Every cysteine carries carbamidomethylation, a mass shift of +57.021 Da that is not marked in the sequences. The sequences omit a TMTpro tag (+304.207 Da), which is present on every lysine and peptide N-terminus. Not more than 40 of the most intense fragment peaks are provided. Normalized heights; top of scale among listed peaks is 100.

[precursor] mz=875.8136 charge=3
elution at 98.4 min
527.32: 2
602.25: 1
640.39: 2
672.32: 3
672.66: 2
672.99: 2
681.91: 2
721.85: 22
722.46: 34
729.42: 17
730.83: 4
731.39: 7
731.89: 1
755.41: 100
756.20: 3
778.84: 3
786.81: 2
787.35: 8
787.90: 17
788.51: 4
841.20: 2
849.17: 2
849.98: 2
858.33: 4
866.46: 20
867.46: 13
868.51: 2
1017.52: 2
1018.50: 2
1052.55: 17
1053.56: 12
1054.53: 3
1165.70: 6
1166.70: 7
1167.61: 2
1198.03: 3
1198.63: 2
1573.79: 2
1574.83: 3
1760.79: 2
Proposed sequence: EQGGLDLGEGTVLWPEPVLVGR
Confidence: 60%
Other candidates: other (40%)
Neutral mass: 2624.419 Da
Interpreted peaks:
640.39 → y6
866.46 → y8
1052.55 → y9
1165.70 → y10
1017.52 → b7
730.83 → b12++
1573.79 → b13
787.90 → b13++
1198.03 → b20++
672.32 → b11-H2O++
721.85 → b12-H2O++
867.46 → y8 isotope
1018.50 → b7 isotope
1053.56 → y9 isotope

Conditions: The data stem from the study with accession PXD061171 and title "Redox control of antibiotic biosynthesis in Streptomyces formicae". Species of origin: Streptomyces formicae. The protein sample was treated with trypsin for digestion. Data were collected with CID fragmentation on Orbitrap Eclipse. Fragment tolerance: 0.5 m/z.